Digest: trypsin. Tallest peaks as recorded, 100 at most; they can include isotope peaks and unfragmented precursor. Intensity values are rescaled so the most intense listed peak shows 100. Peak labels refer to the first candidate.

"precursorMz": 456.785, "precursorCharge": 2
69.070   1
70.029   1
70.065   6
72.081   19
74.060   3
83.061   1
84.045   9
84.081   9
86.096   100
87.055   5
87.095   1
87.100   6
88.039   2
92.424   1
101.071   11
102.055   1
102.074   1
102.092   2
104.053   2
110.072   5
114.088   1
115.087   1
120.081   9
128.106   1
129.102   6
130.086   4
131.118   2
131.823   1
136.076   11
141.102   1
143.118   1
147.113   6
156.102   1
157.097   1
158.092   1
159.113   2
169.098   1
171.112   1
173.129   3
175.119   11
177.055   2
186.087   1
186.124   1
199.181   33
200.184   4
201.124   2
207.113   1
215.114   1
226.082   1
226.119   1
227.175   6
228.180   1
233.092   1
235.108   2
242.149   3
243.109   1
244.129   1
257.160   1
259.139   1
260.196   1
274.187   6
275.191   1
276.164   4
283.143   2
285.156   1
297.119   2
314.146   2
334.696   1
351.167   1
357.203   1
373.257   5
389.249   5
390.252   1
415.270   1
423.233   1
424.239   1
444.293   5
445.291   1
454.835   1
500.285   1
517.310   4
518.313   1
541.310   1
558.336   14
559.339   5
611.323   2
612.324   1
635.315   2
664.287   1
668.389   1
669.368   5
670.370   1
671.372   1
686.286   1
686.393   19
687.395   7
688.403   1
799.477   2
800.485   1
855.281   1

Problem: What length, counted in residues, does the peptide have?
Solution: The peptide is 8 residues long.

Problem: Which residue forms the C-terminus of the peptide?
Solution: Arginine (R)

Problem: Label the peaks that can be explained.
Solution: 175.12 [y1+] | 274.19 [y2+] | 373.26 [y3+] | 444.29 [y4+] | 558.34 [y5+] | 686.39 [y6+] | 799.48 [y7+] | 227.18 [b2+] | 158.09 [y1-NH3+] | 257.16 [y2-NH3+] | 541.31 [y5-NH3+] | 669.37 [y6-NH3+] | 199.18 [a2+] | 143.12 [int. AV-CO] | 171.11 [int. AV] | 186.09 [int. NA] | 215.11 [int. QN-CO] | 242.15 [int. LQ] | 243.11 [int. QN] | 285.16 [int. NAV] | 314.15 [int. QNA] | 72.08 [V immonium] | 84.05 [Q-NH3 immonium] | 86.10 [L/I immonium] | 87.06 [N immonium] | 101.07 [Q immonium] | 87.10 [L/I immonium isotope] | 102.07 [Q immonium isotope] | 200.18 [a2+ isotope] | 228.18 [b2+ isotope] | 275.19 [y2+ isotope] | 559.34 [y5+ isotope] | 670.37 [y6-NH3+ isotope] | 671.37 [y6-NH3+ 2nd isotope] | 687.40 [y6+ isotope] | 688.40 [y6+ 2nd isotope] | 800.49 [y7+ isotope]

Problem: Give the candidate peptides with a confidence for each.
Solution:
- LLQNAVVR 99%

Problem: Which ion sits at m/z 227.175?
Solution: Peak at m/z 227.175, assigned b2+: the first 2 residues (LL), charge 1+.

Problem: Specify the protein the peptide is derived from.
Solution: Lipopolysaccharide transport periplasmic protein LptA (lptA, A0ABD6HIC8, Helicobacter pylori), residues 119 to 126; it is shared, with other genes numbering 12.